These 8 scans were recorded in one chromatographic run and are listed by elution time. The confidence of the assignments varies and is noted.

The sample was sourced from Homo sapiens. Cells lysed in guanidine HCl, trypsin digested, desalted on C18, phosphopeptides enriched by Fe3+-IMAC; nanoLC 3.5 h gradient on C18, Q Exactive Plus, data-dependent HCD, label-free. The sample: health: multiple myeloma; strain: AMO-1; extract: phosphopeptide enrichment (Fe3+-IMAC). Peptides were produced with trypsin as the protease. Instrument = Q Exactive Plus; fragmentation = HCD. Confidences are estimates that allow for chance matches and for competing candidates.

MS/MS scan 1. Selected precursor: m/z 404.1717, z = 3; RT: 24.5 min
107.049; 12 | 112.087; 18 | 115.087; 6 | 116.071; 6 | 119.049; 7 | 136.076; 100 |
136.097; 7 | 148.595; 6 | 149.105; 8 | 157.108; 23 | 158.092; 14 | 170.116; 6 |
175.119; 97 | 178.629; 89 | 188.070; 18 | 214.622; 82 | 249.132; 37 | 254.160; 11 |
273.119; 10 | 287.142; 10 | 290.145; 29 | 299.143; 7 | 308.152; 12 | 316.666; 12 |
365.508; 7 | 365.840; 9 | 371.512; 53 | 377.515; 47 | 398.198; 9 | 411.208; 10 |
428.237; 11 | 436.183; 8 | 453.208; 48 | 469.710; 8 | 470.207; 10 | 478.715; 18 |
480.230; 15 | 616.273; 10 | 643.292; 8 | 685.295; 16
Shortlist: {"RRDS[+79.9663]YYDR": "99%"}
Peak labels:
107.049; 12 unknown | 112.087; 18 imm. R-NH3 | 115.087; 6 unknown | 116.071; 6 unknown | 119.049; 7 unknown | 136.076; 100 imm. Y |
136.097; 7 unknown | 148.595; 6 b2-NH3++ | 149.105; 8 unknown | 157.108; 23 b2++ | 158.092; 14 y1-NH3 | 170.116; 6 unknown |
175.119; 97 y1 | 178.629; 89 unknown | 188.070; 18 unknown | 214.622; 82 b3++ | 249.132; 37 b4-H3PO4++ | 254.160; 11 unknown |
273.119; 10 y2-NH3 | 287.142; 10 unknown | 290.145; 29 y2 | 299.143; 7 unknown | 308.152; 12 unknown | 316.666; 12 unknown |
365.508; 7 unknown | 365.840; 9 unknown | 371.512; 53 precursor-H3PO4+++ | 377.515; 47 unknown | 398.198; 9 unknown | 411.208; 10 b3-NH3 |
428.237; 11 b3 | 436.183; 8 y3-NH3 | 453.208; 48 y3 | 469.710; 8 b7-H3PO4++ | 470.207; 10 b7-H3PO4++ 13C | 478.715; 18 y7-H3PO4++ |
480.230; 15 unknown | 616.273; 10 y4 | 643.292; 8 unknown | 685.295; 16 y5-H3PO4

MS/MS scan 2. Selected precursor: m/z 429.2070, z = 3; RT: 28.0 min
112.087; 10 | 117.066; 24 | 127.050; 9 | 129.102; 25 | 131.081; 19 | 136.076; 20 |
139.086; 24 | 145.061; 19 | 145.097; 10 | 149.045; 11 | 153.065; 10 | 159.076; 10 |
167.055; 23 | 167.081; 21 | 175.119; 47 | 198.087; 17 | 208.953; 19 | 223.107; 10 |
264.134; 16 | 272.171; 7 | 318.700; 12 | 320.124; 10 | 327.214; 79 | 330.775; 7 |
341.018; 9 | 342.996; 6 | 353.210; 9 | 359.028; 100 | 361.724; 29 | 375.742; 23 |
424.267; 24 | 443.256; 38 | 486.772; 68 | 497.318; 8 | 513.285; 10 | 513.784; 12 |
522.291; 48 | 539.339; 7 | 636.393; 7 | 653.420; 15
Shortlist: {"GSASYS[+79.9663]PPRKR": "99%"}
Peak labels:
112.087; 10 imm. R-NH3 | 117.066; 24 a2 | 127.050; 9 b2-H2O | 129.102; 25 unknown | 131.081; 19 int. SA-CO | 136.076; 20 imm. Y |
139.086; 24 unknown | 145.061; 19 b2 | 145.097; 10 unknown | 149.045; 11 unknown | 153.065; 10 unknown | 159.076; 10 int. SA |
167.055; 23 unknown | 167.081; 21 unknown | 175.119; 47 y1 | 198.087; 17 b3-H2O | 208.953; 19 unknown | 223.107; 10 unknown |
264.134; 16 unknown | 272.171; 7 unknown | 318.700; 12 y5-NH3++ | 320.124; 10 unknown | 327.214; 79 y5++ | 330.775; 7 unknown |
341.018; 9 unknown | 342.996; 6 unknown | 353.210; 9 unknown | 359.028; 100 unknown | 361.724; 29 y6-H3PO4++ | 375.742; 23 unknown |
424.267; 24 unknown | 443.256; 38 y7-H3PO4++ | 486.772; 68 y8-H3PO4++ | 497.318; 8 unknown | 513.285; 10 unknown | 513.784; 12 unknown |
522.291; 48 y9-H3PO4++ | 539.339; 7 y4-NH3 | 636.393; 7 y5-NH3 | 653.420; 15 y5

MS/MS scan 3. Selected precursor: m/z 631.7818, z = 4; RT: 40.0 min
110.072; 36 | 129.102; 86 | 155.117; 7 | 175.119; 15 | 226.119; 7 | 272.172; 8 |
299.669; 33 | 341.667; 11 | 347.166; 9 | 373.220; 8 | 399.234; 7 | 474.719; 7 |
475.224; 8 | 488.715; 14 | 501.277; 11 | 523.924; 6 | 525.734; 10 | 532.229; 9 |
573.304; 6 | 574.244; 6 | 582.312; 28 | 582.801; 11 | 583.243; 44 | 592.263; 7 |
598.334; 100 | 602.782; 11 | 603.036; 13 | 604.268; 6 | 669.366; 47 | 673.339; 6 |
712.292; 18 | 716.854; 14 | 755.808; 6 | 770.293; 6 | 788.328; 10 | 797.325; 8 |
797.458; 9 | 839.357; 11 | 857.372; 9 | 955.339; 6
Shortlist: {"RGSSSSS[+79.9663]PEHSASSDSTKAPQTPR": "75%", "RGSSSS[+79.9663]SPEHSASSDSTKAPQTPR": "15%"}
Same sequence; the site is what is uncertain.
Peak labels under the best match:
110.072; 36 imm. H | 129.102; 86 unknown | 155.117; 7 unknown | 175.119; 15 y1 | 226.119; 7 int. PQ | 272.172; 8 y2 |
299.669; 33 y5++ | 341.667; 11 unknown | 347.166; 9 unknown | 373.220; 8 y3 | 399.234; 7 y7++ | 474.719; 7 unknown |
475.224; 8 b5 | 488.715; 14 unknown | 501.277; 11 y4 | 523.924; 6 y15+++ | 525.734; 10 unknown | 532.229; 9 unknown |
573.304; 6 unknown | 574.244; 6 unknown | 582.312; 28 unknown | 582.801; 11 unknown | 583.243; 44 unknown | 592.263; 7 unknown |
598.334; 100 y5 | 602.782; 11 unknown | 603.036; 13 unknown | 604.268; 6 unknown | 669.366; 47 y6 | 673.339; 6 y13++ |
712.292; 18 unknown | 716.854; 14 y14++ | 755.808; 6 unknown | 770.293; 6 b15++ | 788.328; 10 unknown | 797.325; 8 unknown |
797.458; 9 y7 | 839.357; 11 unknown | 857.372; 9 b9-H3PO4 | 955.339; 6 unknown

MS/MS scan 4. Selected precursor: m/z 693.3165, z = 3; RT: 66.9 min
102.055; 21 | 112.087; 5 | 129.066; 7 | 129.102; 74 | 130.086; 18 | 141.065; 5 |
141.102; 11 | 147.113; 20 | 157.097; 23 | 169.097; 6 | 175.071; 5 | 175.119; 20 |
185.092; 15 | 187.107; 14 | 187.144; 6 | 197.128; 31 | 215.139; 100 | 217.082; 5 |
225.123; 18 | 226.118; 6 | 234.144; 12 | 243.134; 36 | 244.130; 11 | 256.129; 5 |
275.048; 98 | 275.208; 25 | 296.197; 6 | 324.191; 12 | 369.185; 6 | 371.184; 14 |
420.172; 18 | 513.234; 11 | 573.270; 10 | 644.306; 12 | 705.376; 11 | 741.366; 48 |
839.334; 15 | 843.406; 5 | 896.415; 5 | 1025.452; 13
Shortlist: {"SPPREGSQGELTPANS[+79.9663]QSR": "55%", "SPPREGSQGELTPANSQS[+79.9663]R": "35%"}
Same sequence; the site is what is uncertain.
Peak labels under the best match:
102.055; 21 imm. E | 112.087; 5 imm. R-NH3 | 129.066; 7 unknown | 129.102; 74 unknown | 130.086; 18 unknown | 141.065; 5 unknown |
141.102; 11 unknown | 147.113; 20 unknown | 157.097; 23 a2 | 169.097; 6 unknown | 175.071; 5 unknown | 175.119; 20 y1 |
185.092; 15 b2 | 187.107; 14 unknown | 187.144; 6 unknown | 197.128; 31 unknown | 215.139; 100 unknown | 217.082; 5 unknown |
225.123; 18 unknown | 226.118; 6 unknown | 234.144; 12 unknown | 243.134; 36 unknown | 244.130; 11 unknown | 256.129; 5 unknown |
275.048; 98 unknown | 275.208; 25 unknown | 296.197; 6 unknown | 324.191; 12 unknown | 369.185; 6 unknown | 371.184; 14 y7-H3PO4++ |
420.172; 18 y7++ | 513.234; 11 b10++ | 573.270; 10 y5-H3PO4 | 644.306; 12 y6-H3PO4 | 705.376; 11 unknown | 741.366; 48 y7-H3PO4 |
839.334; 15 y7 | 843.406; 5 unknown | 896.415; 5 b9 | 1025.452; 13 b10

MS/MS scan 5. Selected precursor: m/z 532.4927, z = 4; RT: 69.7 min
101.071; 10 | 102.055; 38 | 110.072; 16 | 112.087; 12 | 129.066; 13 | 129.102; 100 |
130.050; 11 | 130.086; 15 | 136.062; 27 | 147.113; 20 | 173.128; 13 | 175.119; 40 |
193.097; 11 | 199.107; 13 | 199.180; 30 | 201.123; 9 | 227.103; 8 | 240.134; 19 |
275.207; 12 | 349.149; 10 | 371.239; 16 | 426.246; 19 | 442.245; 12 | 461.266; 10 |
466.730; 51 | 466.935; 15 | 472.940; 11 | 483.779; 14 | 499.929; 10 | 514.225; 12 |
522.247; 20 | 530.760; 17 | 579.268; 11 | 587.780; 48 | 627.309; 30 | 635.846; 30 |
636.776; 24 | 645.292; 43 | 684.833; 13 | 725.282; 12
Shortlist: {"GGSS[+79.9663]KDLLDNQSQEEQRR": "55%", "GGS[+79.9663]SKDLLDNQSQEEQRR": "35%"}
Same sequence; the site is what is uncertain.
Peak labels under the best match:
101.071; 10 imm. Q | 102.055; 38 imm. E | 110.072; 16 unknown | 112.087; 12 imm. R-NH3 | 129.066; 13 unknown | 129.102; 100 unknown |
130.050; 11 unknown | 130.086; 15 unknown | 136.062; 27 unknown | 147.113; 20 unknown | 173.128; 13 unknown | 175.119; 40 y1 |
193.097; 11 unknown | 199.107; 13 unknown | 199.180; 30 unknown | 201.123; 9 unknown | 227.103; 8 unknown | 240.134; 19 unknown |
275.207; 12 unknown | 349.149; 10 unknown | 371.239; 16 unknown | 426.246; 19 unknown | 442.245; 12 unknown | 461.266; 10 unknown |
466.730; 51 y7++ | 466.935; 15 unknown | 472.940; 11 unknown | 483.779; 14 unknown | 499.929; 10 unknown | 514.225; 12 b6-H3PO4 |
522.247; 20 y8-NH3++ | 530.760; 17 y8++ | 579.268; 11 y9-NH3++ | 587.780; 48 y9++ | 627.309; 30 b7-H3PO4 | 635.846; 30 unknown |
636.776; 24 y10-NH3++ | 645.292; 43 y10++ | 684.833; 13 unknown | 725.282; 12 b7

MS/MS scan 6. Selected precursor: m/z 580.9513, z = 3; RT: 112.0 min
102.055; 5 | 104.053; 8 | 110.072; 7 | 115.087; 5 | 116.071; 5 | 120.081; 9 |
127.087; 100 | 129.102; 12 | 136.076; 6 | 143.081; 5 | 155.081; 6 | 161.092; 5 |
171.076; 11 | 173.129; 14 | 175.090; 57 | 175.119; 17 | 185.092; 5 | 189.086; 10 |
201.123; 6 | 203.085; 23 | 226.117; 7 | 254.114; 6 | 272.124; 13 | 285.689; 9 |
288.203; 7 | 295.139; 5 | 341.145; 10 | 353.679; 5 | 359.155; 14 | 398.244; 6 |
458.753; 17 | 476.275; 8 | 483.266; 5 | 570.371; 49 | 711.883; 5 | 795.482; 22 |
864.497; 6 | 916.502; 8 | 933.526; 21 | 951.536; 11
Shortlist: {"AMSTTSISS[+79.9663]PQPGKLR": "85%", "AMSTTSIS[+79.9663]SPQPGKLR": "5%"}
Same sequence; the site is what is uncertain.
Peak labels under the best match:
102.055; 5 unknown | 104.053; 8 imm. M | 110.072; 7 unknown | 115.087; 5 unknown | 116.071; 5 unknown | 120.081; 9 unknown |
127.087; 100 int. PG-CO | 129.102; 12 unknown | 136.076; 6 unknown | 143.081; 5 unknown | 155.081; 6 int. PG | 161.092; 5 int. ST-CO |
171.076; 11 int. ST-H2O | 173.129; 14 int. SI-CO | 175.090; 57 a2 | 175.119; 17 y1 | 185.092; 5 unknown | 189.086; 10 int. ST |
201.123; 6 int. SI | 203.085; 23 b2 | 226.117; 7 int. PQ | 254.114; 6 unknown | 272.124; 13 unknown | 285.689; 9 y5++ |
288.203; 7 y2 | 295.139; 5 unknown | 341.145; 10 unknown | 353.679; 5 unknown | 359.155; 14 unknown | 398.244; 6 y7++ |
458.753; 17 unknown | 476.275; 8 y9-H3PO4++ | 483.266; 5 unknown | 570.371; 49 y5 | 711.883; 5 unknown | 795.482; 22 y7 |
864.497; 6 y8-H3PO4 | 916.502; 8 unknown | 933.526; 21 unknown | 951.536; 11 y9-H3PO4

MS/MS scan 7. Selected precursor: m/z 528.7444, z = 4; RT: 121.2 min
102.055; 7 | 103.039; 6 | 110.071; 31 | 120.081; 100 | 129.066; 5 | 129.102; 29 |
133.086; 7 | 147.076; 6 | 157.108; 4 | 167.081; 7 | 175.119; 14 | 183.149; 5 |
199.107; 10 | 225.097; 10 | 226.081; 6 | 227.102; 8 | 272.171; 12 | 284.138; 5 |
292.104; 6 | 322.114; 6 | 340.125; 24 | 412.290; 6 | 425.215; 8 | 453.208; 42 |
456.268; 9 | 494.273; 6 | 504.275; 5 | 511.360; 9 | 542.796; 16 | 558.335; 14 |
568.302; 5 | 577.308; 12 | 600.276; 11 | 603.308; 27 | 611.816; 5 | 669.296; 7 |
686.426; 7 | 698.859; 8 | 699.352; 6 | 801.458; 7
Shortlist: {"HSDLFSSSS[+79.9663]PWDKGTKPR": "90%"}
Peak labels:
102.055; 7 unknown | 103.039; 6 unknown | 110.071; 31 imm. H | 120.081; 100 imm. F | 129.066; 5 unknown | 129.102; 29 unknown |
133.086; 7 unknown | 147.076; 6 unknown | 157.108; 4 y1-H2O | 167.081; 7 unknown | 175.119; 14 y1 | 183.149; 5 unknown |
199.107; 10 unknown | 225.097; 10 b2 | 226.081; 6 unknown | 227.102; 8 unknown | 272.171; 12 y2 | 284.138; 5 int. PW |
292.104; 6 unknown | 322.114; 6 b3-H2O | 340.125; 24 b3 | 412.290; 6 unknown | 425.215; 8 a4 | 453.208; 42 b4 |
456.268; 9 unknown | 494.273; 6 y8++ | 504.275; 5 unknown | 511.360; 9 unknown | 542.796; 16 y9++ | 558.335; 14 y5 |
568.302; 5 unknown | 577.308; 12 y10-H3PO4++ | 600.276; 11 b5 | 603.308; 27 unknown | 611.816; 5 unknown | 669.296; 7 b6-H2O |
686.426; 7 y6 | 698.859; 8 unknown | 699.352; 6 unknown | 801.458; 7 y7

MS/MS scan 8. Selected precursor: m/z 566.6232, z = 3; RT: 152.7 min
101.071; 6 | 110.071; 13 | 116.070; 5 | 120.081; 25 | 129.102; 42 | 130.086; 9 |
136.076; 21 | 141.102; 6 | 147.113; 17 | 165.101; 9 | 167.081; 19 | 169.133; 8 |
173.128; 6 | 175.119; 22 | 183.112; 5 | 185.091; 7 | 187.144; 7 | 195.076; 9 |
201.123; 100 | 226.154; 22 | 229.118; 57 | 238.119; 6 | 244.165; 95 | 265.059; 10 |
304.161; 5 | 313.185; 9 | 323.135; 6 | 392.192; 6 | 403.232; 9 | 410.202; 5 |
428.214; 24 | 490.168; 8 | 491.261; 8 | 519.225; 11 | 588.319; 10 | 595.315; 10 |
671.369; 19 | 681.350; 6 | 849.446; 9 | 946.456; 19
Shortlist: {"DLLPS[+79.9663]PAGPVPSKDPK": "90%"}
Peak labels:
101.071; 6 unknown | 110.071; 13 unknown | 116.070; 5 unknown | 120.081; 25 unknown | 129.102; 42 y1-H2O | 130.086; 9 y1-NH3 |
136.076; 21 unknown | 141.102; 6 unknown | 147.113; 17 y1 | 165.101; 9 unknown | 167.081; 19 int. PS-H2O | 169.133; 8 unknown |
173.128; 6 unknown | 175.119; 22 unknown | 183.112; 5 unknown | 185.091; 7 int. PS | 187.144; 7 unknown | 195.076; 9 unknown |
201.123; 100 a2 | 226.154; 22 y2-H2O | 229.118; 57 b2 | 238.119; 6 unknown | 244.165; 95 y2 | 265.059; 10 int. PS[+79.9663] |
304.161; 5 unknown | 313.185; 9 int. PSK | 323.135; 6 unknown | 392.192; 6 unknown | 403.232; 9 unknown | 410.202; 5 unknown |
428.214; 24 int. PSKD | 490.168; 8 int. PS[+79.9663]PAG | 491.261; 8 unknown | 519.225; 11 unknown | 588.319; 10 unknown | 595.315; 10 unknown |
671.369; 19 y6 | 681.350; 6 unknown | 849.446; 9 unknown | 946.456; 19 unknown